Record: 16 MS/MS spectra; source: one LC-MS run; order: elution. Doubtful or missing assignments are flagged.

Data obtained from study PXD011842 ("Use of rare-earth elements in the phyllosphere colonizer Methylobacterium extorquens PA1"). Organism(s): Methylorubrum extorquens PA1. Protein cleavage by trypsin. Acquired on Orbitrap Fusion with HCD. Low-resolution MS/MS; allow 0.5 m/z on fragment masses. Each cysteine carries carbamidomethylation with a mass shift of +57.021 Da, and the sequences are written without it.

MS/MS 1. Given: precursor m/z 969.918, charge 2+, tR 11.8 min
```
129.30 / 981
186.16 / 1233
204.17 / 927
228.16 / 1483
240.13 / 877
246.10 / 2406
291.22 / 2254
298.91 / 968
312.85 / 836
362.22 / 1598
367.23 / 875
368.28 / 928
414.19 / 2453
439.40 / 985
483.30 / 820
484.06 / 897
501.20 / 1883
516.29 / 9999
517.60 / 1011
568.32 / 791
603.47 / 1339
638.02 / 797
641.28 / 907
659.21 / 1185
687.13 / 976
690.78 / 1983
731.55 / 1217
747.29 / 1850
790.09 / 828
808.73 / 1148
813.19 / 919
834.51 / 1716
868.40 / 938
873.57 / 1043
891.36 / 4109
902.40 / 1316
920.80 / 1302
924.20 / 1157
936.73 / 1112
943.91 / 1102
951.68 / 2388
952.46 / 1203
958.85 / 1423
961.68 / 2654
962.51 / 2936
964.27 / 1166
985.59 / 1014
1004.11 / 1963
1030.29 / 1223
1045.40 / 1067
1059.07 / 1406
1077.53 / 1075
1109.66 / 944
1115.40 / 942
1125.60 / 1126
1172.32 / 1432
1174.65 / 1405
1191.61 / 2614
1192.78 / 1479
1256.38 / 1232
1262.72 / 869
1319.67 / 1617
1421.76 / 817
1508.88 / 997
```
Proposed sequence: SGTAN[Deamidated]STGANDAGSGSSPGASGK
How sure: highly likely
Peak labels: 204.17: y2 | 291.22: y3 | 362.22: y4 | 516.29: y6 | 603.47: y7 | 747.29: y9 | 834.51: y10 | 891.36: y11 | 962.51: y12 | 1077.53: y13 | 1191.61: y14 | 1262.72: y15 | 1319.67: y16 | 246.10: b3 | 129.30: y1-H2O | 186.16: y2-H2O | 228.16: b3-H2O | 414.19: b5-H2O | 501.20: b6-H2O | 659.21: b8-H2O | 1174.65: b14-H2O or y14-NH3 | 1192.78: y14 isotope

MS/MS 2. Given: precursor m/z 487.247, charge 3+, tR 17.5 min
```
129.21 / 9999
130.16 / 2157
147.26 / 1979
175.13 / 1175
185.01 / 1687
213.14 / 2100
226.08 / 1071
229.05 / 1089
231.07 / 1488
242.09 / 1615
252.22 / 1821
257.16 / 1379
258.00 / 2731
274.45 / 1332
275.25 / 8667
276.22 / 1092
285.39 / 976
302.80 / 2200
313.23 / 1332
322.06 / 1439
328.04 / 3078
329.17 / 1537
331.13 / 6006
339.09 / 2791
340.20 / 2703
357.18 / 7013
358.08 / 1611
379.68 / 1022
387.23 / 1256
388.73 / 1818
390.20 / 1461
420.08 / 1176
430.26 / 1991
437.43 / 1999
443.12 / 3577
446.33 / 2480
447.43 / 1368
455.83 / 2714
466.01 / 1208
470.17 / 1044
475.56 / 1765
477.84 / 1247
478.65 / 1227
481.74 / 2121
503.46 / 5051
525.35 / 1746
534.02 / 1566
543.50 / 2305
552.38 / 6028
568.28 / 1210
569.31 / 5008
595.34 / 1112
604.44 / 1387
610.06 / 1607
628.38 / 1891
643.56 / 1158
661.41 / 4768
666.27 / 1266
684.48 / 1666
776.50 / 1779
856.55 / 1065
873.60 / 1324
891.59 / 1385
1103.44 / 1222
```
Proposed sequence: KLDPDN[Deamidated]DGTLDKK
How sure: almost certain
Peak labels: 147.26: y1 | 275.25: y2 | 390.20: y3 | 503.46: y4 | 252.22: y4++ | 604.44: y5 | 302.80: y5++ | 661.41: y6 | 331.13: y6++ | 776.50: y7 | 388.73: y7++ | 891.59: y8 | 446.33: y8++ | 552.38: y10++ | 610.06: y11++ | 357.18: b3 | 569.31: b5 | 285.39: b5++ | 684.48: b6 | 129.21: y1-H2O | 666.27: y12++ or b6-H2O | 358.08: b3 isotope

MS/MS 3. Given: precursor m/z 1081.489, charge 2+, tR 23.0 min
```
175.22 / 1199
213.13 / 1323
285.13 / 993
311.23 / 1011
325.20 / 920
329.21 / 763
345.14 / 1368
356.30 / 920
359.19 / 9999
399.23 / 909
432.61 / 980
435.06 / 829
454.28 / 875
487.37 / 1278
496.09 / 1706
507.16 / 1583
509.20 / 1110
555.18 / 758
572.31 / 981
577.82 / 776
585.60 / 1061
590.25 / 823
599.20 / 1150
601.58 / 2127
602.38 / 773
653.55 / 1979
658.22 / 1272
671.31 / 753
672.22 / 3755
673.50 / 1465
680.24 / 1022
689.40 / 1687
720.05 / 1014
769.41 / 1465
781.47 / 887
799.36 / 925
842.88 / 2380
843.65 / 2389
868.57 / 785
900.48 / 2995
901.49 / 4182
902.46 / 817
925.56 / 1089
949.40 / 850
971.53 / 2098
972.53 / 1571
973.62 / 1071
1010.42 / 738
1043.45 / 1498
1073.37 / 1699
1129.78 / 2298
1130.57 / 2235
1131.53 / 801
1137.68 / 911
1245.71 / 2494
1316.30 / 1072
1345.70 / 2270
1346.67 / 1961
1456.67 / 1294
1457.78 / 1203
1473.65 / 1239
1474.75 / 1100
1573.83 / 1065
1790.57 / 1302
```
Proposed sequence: GSTGADTVQTNSAAGGNAN[Deamidated]QPSR
How sure: about even
Other contenders: GSTGADTVQTNSAAGGN[Deamidated]ANQPSR (less likely)
Peak labels (top candidate): 175.22: y1 | 359.19: y3 | 487.37: y4 | 602.38: y5 | 901.49: y9 | 972.53: y10 | 1043.45: y11 | 1130.57: y12 | 1345.70: y14 | 1473.65: y15 | 590.25: b7 | 689.40: b8 | 769.41: y7-H2O | 1456.67: y15-NH3 | 285.13: b4-H2O | 356.30: b5-H2O | 572.31: b7-H2O | 671.31: b8-H2O | 799.36: b9-H2O | 900.48: b10-H2O | 673.50: y6 or y14++ | 902.46: y9 isotope | 973.62: y10 isotope | 1131.53: y12 isotope | 1346.67: y14 isotope | 1457.78: y15-NH3 isotope | 1474.75: y15 isotope

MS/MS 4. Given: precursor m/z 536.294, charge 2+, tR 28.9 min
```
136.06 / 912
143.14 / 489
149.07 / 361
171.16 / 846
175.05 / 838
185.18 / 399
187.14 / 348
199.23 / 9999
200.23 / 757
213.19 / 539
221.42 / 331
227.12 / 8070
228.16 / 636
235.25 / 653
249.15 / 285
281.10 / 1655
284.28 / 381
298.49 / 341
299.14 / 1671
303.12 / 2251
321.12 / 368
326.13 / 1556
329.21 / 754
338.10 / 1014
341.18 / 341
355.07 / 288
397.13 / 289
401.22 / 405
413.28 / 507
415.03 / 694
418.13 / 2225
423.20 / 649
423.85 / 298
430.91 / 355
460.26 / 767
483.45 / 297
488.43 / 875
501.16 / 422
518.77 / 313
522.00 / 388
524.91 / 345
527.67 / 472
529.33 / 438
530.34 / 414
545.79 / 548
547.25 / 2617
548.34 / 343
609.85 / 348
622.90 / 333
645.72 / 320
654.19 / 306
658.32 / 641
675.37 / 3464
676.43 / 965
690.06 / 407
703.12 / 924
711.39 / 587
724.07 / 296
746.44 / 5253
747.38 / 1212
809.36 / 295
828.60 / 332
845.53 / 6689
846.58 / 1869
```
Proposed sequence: LIVAQEN[Deamidated]GAR
How sure: almost certain
Peak labels: 175.05: y1 | 303.12: y3 | 418.13: y4 | 547.25: y5 | 675.37: y6 | 338.10: y6++ | 746.44: y7 | 845.53: y8 | 227.12: b2 | 326.13: b3 | 397.13: b4 | 654.19: b6 | 401.22: y4-NH3 | 658.32: y6-NH3 | 809.36: b8-NH3 | 199.23: a2 | 548.34: y5 isotope | 676.43: y6 isotope | 747.38: y7 isotope | 846.58: y8 isotope

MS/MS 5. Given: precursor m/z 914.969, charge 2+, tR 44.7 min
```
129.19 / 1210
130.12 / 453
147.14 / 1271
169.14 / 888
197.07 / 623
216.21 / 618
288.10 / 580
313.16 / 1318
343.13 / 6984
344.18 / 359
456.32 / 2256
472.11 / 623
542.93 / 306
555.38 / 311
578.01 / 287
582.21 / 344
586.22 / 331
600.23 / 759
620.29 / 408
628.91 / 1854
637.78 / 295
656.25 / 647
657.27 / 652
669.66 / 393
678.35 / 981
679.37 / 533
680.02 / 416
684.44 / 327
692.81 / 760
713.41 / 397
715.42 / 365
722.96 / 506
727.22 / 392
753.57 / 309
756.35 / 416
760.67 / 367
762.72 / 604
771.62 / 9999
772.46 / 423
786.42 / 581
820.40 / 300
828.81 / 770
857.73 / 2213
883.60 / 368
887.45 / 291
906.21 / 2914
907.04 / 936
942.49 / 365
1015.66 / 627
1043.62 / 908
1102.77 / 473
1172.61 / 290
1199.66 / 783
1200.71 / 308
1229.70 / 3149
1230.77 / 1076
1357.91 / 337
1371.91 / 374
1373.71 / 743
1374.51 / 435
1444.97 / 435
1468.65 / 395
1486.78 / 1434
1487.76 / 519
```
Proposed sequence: N[Deamidated]GDPSKGETNTATVLPVK
How sure: almost certain
Peak labels: 147.14: y1 | 343.13: y3 | 456.32: y4 | 555.38: y5 | 942.49: y9 | 1043.62: y10 | 1172.61: y11 | 1229.70: y12 | 1357.91: y13 | 722.96: y14++ | 771.62: y15++ | 857.73: y17++ | 288.10: b3 | 472.11: b5 | 600.23: b6 | 657.27: b7 | 786.42: b8 | 887.45: b9 | 1373.71: b14 | 1486.78: b15 | 129.19: y1-H2O | 582.21: b6-H2O | 628.91: b13-H2O++ | 678.35: b14-H2O++ | 1468.65: b15-H2O | 906.21: precursor-H2O++ | 1230.77: y12 isotope | 1487.76: b15 isotope

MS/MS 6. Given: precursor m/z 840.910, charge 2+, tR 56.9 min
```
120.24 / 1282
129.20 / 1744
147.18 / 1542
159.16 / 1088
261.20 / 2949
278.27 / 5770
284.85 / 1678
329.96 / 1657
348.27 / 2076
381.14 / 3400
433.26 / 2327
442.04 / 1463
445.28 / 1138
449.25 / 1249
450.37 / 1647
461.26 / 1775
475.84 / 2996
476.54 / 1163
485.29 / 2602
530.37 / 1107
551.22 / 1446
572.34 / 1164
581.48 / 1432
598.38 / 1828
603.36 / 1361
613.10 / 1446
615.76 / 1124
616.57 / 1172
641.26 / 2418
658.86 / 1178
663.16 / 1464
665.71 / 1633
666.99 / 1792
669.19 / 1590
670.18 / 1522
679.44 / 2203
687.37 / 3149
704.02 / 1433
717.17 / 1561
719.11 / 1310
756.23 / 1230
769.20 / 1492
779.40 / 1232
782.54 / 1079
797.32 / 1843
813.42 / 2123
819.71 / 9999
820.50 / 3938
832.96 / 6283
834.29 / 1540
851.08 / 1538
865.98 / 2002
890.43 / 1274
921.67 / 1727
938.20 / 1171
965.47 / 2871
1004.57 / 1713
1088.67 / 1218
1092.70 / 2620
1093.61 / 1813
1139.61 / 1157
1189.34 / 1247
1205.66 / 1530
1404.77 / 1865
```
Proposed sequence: [Carbamyl]-TSDELKSVVQTGDMK
How sure: highly likely
Peak labels: 147.18: y1 | 278.27: y2 | 450.37: y4 | 551.22: y5 | 679.44: y6 | 1092.70: y10 | 1205.66: y11 | 603.36: y11++ | 769.20: y14++ | 616.57: b11++ | 129.20: y1-H2O | 261.20: y2-NH3 | 433.26: y4-NH3 | 1093.61: y10 isotope

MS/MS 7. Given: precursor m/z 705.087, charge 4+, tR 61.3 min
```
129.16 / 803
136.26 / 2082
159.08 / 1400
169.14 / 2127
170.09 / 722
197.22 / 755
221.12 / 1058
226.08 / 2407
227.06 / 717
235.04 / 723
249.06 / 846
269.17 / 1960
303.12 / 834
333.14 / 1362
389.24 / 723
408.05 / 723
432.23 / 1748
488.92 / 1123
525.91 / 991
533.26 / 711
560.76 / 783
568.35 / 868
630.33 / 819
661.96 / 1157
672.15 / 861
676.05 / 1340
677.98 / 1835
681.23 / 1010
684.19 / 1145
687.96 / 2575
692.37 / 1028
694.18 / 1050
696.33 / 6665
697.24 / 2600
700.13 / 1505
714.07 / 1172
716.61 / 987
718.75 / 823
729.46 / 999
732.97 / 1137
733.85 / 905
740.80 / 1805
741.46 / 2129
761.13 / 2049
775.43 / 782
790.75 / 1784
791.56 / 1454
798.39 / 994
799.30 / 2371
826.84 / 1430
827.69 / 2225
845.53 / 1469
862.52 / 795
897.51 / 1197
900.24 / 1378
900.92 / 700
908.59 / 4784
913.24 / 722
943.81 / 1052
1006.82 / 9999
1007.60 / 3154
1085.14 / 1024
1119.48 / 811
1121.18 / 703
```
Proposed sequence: [Carbamyl]-SATFMPKPVYGDNGSGMHVHQSIWK
How sure: less likely
Other contenders: SATFMPK[Carbamyl]PVYGDNGSGMHVHQSIWK (less likely)
Peak labels (top candidate): 333.14: y2 | 533.26: y4 | 897.51: y7 | 684.19: y12++ | 908.59: y16++ | 1006.82: y18++ | 1119.48: y20++ | 303.12: b3 | 129.16: y1-H2O | 432.23: b4-H2O | 826.84: y15++ or b16++ | 136.26: imm. Y | 159.08: imm. W

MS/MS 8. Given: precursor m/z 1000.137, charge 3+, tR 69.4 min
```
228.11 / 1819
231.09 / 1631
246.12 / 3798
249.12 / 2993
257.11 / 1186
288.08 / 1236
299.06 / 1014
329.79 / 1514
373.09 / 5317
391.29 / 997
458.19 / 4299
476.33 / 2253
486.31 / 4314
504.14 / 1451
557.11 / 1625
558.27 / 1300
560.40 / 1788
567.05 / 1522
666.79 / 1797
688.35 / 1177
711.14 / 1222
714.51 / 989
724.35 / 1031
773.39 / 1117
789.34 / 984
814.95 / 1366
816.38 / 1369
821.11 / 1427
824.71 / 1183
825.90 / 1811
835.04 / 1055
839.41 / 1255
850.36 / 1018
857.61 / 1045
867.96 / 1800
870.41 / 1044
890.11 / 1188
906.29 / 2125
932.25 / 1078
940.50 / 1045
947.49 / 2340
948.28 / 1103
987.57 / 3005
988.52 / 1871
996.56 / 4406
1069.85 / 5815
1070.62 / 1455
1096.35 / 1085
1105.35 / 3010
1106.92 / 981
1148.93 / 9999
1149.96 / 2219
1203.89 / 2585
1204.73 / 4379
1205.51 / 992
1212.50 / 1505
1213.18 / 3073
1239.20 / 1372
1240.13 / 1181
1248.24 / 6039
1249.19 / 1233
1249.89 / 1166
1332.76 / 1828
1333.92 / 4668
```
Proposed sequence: EFGGLAQSAFQQSAEN[Deamidated]AKSVMQQGAADAR
How sure: highly likely
Peak labels: 246.12: y2 | 560.40: y6 | 688.35: y7 | 816.38: y8 | 947.49: y9 | 1332.76: y13 | 724.35: y14++ | 789.34: y15++ | 824.71: y16++ | 867.96: y17++ | 932.25: y18++ | 1069.85: y20++ | 1105.35: y21++ | 1148.93: y22++ | 1212.50: y23++ | 1248.24: y24++ | 870.41: y25+++ | 391.29: b4 | 504.14: b5 | 228.11: y2-H2O | 373.09: b4-H2O | 773.39: b8-NH3 | 249.12: a2 | 476.33: a5 | 486.31: b5-H2O or y5-NH3

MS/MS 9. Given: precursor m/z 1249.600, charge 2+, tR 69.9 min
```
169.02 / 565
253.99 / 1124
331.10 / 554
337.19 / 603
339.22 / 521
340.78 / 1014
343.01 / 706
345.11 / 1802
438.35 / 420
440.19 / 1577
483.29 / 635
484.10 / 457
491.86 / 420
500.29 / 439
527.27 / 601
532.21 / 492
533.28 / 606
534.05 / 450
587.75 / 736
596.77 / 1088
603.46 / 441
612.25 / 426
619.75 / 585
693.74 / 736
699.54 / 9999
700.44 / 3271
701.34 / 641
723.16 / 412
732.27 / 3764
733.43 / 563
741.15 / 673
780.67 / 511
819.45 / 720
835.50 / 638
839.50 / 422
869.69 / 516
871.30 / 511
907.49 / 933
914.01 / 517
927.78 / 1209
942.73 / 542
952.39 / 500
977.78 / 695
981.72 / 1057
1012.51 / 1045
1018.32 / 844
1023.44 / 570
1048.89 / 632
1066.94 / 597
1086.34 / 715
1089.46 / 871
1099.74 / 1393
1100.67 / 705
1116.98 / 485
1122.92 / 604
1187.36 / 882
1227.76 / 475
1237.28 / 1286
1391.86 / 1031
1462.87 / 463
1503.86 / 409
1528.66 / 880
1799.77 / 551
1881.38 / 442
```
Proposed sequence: IACLCSSDTVYQTEAVPAAEALK via the M+1 peak
How sure: about even
Other contenders: IACLCSSDTVYQ[Deamidated]TEAVPAAEALK (less likely)
Peak labels (top candidate): 699.54: y7 | 869.69: y9 | 1099.74: y11 | 1227.76: y12 | 345.11: b3 | 907.49: b8 | 780.67: y8-H2O | 981.72: y10-NH3 | 440.19: b4-H2O | 1089.46: b10-H2O | 700.44: y7 isotope | 1100.67: y11 isotope

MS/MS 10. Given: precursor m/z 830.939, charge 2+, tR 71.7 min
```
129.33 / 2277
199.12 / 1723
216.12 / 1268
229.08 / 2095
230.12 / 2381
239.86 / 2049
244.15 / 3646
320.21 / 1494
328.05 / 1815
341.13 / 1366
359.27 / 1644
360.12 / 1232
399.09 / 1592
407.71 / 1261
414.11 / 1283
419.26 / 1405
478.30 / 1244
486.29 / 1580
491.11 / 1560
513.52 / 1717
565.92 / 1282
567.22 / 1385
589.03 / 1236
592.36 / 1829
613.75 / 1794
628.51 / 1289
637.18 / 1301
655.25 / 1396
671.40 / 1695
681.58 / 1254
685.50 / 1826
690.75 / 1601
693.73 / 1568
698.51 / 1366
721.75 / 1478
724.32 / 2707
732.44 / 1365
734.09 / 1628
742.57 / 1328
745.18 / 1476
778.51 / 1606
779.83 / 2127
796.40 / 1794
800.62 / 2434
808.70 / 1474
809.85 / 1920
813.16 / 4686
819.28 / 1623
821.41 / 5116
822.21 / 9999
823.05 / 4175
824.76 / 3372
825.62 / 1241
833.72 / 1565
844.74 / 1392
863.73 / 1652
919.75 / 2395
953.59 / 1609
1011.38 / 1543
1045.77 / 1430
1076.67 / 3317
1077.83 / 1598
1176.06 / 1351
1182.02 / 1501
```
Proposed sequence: unassigned

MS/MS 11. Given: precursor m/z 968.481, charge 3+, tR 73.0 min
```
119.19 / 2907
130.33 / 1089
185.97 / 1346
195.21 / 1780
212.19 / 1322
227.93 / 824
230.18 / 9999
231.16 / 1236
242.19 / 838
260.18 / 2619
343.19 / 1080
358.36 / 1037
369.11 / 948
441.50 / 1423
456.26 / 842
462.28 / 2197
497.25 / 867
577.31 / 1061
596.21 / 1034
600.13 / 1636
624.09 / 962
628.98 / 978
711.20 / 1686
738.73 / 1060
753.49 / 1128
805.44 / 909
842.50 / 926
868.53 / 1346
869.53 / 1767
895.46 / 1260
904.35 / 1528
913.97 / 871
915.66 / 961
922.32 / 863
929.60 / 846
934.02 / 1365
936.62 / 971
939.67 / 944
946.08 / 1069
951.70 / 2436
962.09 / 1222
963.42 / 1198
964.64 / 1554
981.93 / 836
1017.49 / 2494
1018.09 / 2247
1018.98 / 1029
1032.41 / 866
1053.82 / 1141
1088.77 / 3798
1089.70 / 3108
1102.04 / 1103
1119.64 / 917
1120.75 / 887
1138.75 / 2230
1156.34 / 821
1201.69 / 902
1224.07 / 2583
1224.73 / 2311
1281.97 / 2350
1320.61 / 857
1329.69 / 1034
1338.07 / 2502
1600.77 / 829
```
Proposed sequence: TQLDGNVAALNAETGETVWKVEN[Deamidated]SDIK
How sure: almost certain
Peak labels: 260.18: y2 | 462.28: y4 | 577.31: y5 | 805.44: y7 | 1119.64: y9 | 753.49: y13++ | 868.53: y15++ | 904.35: y16++ | 1017.49: y18++ | 1088.77: y20++ | 1224.07: y23++ | 1338.07: y25++ | 230.18: b2 | 343.19: b3 | 242.19: y2-H2O | 1201.69: y10-NH3 | 212.19: b2-H2O | 497.25: b5-H2O | 842.50: a9

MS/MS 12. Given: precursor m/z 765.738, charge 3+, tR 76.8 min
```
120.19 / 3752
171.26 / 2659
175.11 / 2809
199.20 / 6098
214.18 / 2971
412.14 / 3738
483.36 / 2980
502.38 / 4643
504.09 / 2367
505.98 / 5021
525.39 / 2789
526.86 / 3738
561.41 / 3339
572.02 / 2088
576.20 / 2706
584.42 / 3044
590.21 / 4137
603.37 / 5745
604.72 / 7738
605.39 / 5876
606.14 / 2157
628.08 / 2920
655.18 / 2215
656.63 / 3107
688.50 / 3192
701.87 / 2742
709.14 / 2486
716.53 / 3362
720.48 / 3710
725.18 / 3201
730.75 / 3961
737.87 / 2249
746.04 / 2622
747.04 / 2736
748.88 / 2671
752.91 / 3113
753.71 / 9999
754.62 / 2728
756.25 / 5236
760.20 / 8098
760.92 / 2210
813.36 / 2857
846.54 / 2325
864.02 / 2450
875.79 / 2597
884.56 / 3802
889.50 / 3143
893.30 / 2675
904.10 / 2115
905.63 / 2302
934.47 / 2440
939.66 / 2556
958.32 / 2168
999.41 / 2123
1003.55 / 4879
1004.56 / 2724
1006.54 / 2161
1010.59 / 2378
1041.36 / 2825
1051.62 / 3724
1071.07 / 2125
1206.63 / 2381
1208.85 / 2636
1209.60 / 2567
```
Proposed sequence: [Carbamyl]-GLDTLKVESTPTFFINGEKR
How sure: less likely
Peak labels: 175.11: y1 | 603.37: y5 | 716.53: y6 | 1010.59: y8 | 505.98: y8++ | 604.72: y10++ | 655.18: y11++ | 813.36: y14++ | 656.63: y17+++ | 1041.36: y18++ | 214.18: b2 | 904.10: b16++ | 412.14: b4-H2O | 525.39: b5-H2O | 120.19: imm. F

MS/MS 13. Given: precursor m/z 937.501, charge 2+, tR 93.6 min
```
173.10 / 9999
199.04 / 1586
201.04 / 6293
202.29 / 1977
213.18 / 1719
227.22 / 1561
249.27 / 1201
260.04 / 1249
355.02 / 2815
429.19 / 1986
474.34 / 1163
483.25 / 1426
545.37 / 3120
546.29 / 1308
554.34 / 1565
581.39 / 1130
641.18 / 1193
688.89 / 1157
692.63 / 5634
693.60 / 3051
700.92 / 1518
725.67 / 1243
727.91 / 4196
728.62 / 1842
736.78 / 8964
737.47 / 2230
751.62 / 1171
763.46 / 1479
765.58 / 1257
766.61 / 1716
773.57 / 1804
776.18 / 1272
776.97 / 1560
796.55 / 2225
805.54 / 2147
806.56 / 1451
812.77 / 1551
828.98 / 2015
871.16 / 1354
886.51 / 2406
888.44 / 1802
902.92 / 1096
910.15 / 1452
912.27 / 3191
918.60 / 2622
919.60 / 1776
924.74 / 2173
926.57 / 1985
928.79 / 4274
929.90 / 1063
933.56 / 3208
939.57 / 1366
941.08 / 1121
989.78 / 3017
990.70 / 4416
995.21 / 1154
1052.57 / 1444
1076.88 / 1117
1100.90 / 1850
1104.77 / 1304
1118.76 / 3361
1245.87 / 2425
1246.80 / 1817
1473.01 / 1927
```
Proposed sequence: TVSDPEQQALLFGQ[Deamidated]VLK
How sure: highly likely
Peak labels: 545.37: y5 | 692.63: y6 | 805.54: y7 | 918.60: y8 | 989.78: y9 | 1245.87: y11 | 736.78: y13++ | 201.04: b2 | 939.57: b9-NH3 | 1052.57: b10-NH3 | 173.10: a2 | 260.04: y2 or a3 | 928.79: precursor-H2O++ | 546.29: y5 isotope | 693.60: y6 isotope | 806.56: y7 isotope | 919.60: y8 isotope | 1246.80: y11 isotope

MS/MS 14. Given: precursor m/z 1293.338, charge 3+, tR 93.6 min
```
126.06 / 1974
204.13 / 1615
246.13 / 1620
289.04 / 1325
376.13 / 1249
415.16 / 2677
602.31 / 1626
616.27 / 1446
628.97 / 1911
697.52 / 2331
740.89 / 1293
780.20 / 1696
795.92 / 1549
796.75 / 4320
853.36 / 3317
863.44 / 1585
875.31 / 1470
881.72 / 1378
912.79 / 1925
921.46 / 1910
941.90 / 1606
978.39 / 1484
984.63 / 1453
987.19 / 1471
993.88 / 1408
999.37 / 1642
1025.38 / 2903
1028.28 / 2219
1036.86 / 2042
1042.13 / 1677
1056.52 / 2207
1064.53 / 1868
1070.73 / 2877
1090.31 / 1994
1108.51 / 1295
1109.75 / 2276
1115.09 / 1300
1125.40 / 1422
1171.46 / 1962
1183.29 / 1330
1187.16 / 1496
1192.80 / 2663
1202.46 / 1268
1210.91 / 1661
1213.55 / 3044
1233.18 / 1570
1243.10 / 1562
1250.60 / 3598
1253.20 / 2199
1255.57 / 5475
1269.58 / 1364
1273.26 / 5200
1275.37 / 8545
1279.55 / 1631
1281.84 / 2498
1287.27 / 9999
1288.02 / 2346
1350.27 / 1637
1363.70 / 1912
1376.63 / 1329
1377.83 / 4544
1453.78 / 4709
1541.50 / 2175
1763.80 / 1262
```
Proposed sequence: AFSETDQTEDLRAISVPTLVLHGEDDQIVPIVAAAR via the M+1 peak
How sure: less likely
Other contenders: AFSETDQ[Deamidated]TEDLRAISVPTLVLHGEDDQIVPIVAAAR (less likely)
Peak labels (top candidate): 246.13: y2 | 697.52: y7 | 796.75: y8 | 1453.78: y14 | 795.92: y15++ | 1243.10: y24++ | 1269.58: y35+++ | 1763.80: b16 | 1541.50: b28++ | 863.44: b8-NH3 | 1376.63: b12-NH3 | 1287.27: precursor-H2O+++

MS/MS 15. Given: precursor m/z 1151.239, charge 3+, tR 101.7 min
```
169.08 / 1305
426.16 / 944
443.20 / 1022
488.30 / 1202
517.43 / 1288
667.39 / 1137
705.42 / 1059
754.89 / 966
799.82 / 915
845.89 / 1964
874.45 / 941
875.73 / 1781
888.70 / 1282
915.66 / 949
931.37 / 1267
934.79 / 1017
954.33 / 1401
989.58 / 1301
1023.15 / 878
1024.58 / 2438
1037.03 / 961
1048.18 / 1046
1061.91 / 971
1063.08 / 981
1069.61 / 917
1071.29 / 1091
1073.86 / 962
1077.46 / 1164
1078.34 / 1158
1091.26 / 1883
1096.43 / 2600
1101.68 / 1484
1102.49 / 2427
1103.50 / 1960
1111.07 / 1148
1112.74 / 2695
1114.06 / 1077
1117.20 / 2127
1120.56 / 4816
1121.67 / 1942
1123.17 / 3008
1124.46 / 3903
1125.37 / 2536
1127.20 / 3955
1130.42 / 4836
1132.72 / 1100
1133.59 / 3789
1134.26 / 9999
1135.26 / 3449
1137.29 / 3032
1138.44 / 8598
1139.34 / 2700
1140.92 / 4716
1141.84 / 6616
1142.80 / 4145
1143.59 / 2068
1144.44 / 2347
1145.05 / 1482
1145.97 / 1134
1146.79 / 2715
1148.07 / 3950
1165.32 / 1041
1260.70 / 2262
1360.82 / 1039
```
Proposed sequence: NAEGASWAKPNWPVVAN[Deamidated]GEIVSALDGNWGALEK
How sure: about even
Other contenders: NAEGASWAKPN[Deamidated]WPVVANGEIVSALDGNWGALEK (less likely); NAEGASWAKPNWPVVANGEIVSALDGNWGALEK via the M+1 peak (less likely)
Peak labels (top candidate): 517.43: y5 | 874.45: y8 | 989.58: y9 | 1102.49: y10 | 1260.70: y12 | 443.20: b5 | 705.42: b13++ | 754.89: b14++ | 1096.43: b21++ | 169.08: b2-NH3 | 426.16: b5-NH3 | 1103.50: y10 isotope

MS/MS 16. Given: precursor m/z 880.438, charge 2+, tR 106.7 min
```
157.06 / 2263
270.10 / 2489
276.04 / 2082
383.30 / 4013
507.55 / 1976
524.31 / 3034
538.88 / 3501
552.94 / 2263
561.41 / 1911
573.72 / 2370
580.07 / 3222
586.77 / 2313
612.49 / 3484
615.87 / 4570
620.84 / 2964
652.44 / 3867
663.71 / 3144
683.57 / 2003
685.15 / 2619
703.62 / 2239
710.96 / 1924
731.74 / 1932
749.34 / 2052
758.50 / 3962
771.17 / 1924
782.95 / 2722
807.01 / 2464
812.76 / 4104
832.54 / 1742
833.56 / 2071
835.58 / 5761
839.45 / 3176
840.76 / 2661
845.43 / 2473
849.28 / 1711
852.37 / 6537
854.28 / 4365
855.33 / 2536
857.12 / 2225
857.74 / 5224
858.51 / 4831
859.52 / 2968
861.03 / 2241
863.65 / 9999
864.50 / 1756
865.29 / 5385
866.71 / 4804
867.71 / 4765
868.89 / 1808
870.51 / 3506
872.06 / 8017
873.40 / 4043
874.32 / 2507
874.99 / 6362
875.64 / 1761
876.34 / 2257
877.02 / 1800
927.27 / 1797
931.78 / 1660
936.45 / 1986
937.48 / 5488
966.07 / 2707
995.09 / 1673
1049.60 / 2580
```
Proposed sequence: [Carbamyl]-LLLNDVLACEGGDATR
How sure: about even
Peak labels: 276.04: y2 | 865.29: y8 | 936.45: y9 | 1049.60: y10 | 157.06: b1 | 270.10: b2 | 383.30: b3 | 612.49: b5 | 683.57: a6